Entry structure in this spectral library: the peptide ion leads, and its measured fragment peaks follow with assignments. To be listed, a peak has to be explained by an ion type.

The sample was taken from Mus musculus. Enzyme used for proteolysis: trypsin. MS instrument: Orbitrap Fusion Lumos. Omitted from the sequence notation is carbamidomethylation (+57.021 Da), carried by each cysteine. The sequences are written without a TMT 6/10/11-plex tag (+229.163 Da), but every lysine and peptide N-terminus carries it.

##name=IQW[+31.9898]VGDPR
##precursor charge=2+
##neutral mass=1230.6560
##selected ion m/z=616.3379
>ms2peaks
157.109 111 [y1-H2O+]
158.093 326 [y1-NH3+]
175.119 2927 [y1+]
230.171 2169 [tag ion]
254.162 431 [y2-H2O+]
255.146 933 [y2-NH3+]
272.172 10000 [y2+]
315.260 778 [a1+]
343.255 1202 [b1+]
443.319 129 [a2+]
471.314 770 [b2+]
543.289 288 [y5+]
671.372 335 [b3-H2O+]
689.383 102 [b3+]
942.489 270 [b6-H2O+]
960.500 316 [b6+]
END
Chance of being right: 90%